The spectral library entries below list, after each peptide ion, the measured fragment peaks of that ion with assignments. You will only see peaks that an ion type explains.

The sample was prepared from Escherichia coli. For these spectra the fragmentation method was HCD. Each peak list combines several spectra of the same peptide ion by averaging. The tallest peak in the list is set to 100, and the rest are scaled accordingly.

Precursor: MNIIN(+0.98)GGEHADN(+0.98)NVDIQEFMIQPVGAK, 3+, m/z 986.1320
218.096 3.5 "a2";
218.150 2.9 "y2";
229.064 7.5 "b2-NH3";
230.113 2.5 "internal QE-CO";
242.150 8.1 "internal IQ";
246.091 100.0 "b2";
254.150 2.9 "internal PVG";
258.108 10.9 "internal QE";
275.171 21.4 "y3";
277.118 2.3 "internal EF";
279.116 2.6 "internal FM";
331.180 5.2 "a3";
341.218 3.1 "internal NII";
357.176 3.3 "internal DIQ";
359.174 60.7 "b3";
371.192 3.4 "internal IQE";
373.190 3.2 "internal MIQ";
374.239 3.2 "y4";
405.176 5.5 "internal QEF";
408.158 2.4 "internal EFM";
471.293 87.9 "y5";
472.303 14.8 "y5 isotope";
486.219 3.0 "internal DIQE";
582.326 22.9 "y6-NH3";
587.286 2.4 "b5";
599.352 20.7 "y6";
615.322 6.8 "y11-H2O++";
712.435 29.8 "y7";
790.323 3.6 "b15-NH3++";
798.833 11.4 "b15++";
843.476 33.0 "y8";
855.374 2.7 "b16++";
967.428 3.1 "b9";
983.926 5.6 "b18++";
990.544 43.8 "y9";
1038.465 3.1 "b10";
1101.570 3.5 "y10-H2O";
1119.587 36.1 "y10";
1153.494 5.7 "b11";
1185.556 4.4 "y22++";
1229.632 2.3 "y11-H2O";
1230.621 10.9 "y11-NH3";
1243.077 11.0 "y23++";
1247.646 24.8 "y11";
1268.521 5.4 "b12";
1291.106 3.3 "y24-NH3++";
1299.619 8.5 "y24++";
1360.730 7.8 "y12";
1382.565 6.6 "b13";
1475.757 9.9 "y13";
1481.634 7.8 "b14";
1578.663 2.8 "b15-H2O";
1579.648 4.1 "b15-H2O isotope";
1596.661 16.6 "b15";
1688.869 4.0 "y15";
1709.746 10.8 "b16";
1803.895 2.7 "y16"
Match probability: 0.95